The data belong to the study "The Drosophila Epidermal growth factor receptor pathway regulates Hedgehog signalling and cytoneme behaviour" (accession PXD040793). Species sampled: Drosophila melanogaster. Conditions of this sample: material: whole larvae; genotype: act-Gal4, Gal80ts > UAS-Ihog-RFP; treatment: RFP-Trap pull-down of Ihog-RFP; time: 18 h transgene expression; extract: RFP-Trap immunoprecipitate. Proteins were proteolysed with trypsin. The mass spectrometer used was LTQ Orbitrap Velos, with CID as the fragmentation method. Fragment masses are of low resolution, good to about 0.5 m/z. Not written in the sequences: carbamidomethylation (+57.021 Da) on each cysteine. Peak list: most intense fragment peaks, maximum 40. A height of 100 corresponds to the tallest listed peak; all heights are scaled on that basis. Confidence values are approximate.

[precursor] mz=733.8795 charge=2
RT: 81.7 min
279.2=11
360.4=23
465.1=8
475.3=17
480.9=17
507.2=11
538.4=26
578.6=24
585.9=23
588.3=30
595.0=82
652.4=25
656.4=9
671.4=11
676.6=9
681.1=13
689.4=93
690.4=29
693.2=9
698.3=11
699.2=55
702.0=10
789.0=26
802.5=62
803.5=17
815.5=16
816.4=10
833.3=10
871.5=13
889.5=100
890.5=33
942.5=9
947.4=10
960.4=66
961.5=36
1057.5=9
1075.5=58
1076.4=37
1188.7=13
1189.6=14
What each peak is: 360.4: y3 | 475.3: y4 | 588.3: y5 | 689.4: y6 | 802.5: y7 | 889.5: y8 | 960.4: y9 | 480.9: y9++ | 1075.5: y10 | 538.4: y10++ | 1188.7: y11 | 595.0: y11++ | 652.4: y12++ | 279.2: b2 | 507.2: b4 | 671.4: y6-H2O | 871.5: y8-H2O | 942.5: y9-H2O | 1057.5: y10-H2O | 690.4: y6 isotope | 803.5: y7 isotope | 890.5: y8 isotope | 961.5: y9 isotope | 1076.4: y10 isotope
Shortlist:
  YDIDASLTLDGKR - 99%
Monoisotopic mass: 1465.7413 Da
Precursor mass error: +2.2 ppm
Matched intensity: 76%
Backbone bonds with an ion: 10 of 12
Source protein: Apolipophorins (apolpp, Q9V496)
Residues: 1469-1481
Measured neutral mass: 1465.744 Da